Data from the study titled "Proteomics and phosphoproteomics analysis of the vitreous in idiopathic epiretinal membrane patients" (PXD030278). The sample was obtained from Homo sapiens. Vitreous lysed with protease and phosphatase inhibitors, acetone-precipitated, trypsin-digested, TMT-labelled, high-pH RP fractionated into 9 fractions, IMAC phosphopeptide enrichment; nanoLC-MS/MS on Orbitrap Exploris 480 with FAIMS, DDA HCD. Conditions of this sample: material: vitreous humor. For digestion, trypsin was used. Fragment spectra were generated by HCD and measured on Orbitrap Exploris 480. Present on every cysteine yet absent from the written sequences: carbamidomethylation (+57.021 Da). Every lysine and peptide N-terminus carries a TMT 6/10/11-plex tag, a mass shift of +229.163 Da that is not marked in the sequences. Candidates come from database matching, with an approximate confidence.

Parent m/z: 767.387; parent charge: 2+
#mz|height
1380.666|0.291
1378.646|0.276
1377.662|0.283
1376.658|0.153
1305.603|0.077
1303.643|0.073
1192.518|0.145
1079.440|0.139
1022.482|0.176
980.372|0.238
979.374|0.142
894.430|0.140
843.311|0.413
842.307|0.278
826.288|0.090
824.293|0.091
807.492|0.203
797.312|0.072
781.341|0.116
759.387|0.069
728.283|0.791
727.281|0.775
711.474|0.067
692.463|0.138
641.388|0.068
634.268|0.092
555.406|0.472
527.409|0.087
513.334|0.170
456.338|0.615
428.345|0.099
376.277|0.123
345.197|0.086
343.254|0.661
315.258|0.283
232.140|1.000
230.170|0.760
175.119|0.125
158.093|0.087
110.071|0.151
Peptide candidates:
* LIVHN[Deamidated]GYCDGR: confident, 99%
Calculated mass: 1532.7609 Da | Bond coverage: 7 of 10 | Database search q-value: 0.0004 | Protein: Retinol-binding protein 4 (RBP4, P02753) | Location: 185-195 | Species: Homo sapiens | Neutral mass: 1532.759 Da | Order not shown by the fragments: G6-D9
Assigned peaks: 175.119 = y1 | 232.140 = y2 | 727.281 = y6 | 842.307 = y7 | 979.374 = y8 | 343.254 = b1 | 456.338 = b2 | 555.406 = b3 | 692.463 = b4 | 807.492 = b5 | 158.093 = y1-NH3 | 824.293 = y7-H2O | 315.258 = a1 | 428.345 = a2 | 527.409 = a3 | 110.071 = Imm-H | 230.170 = whole tag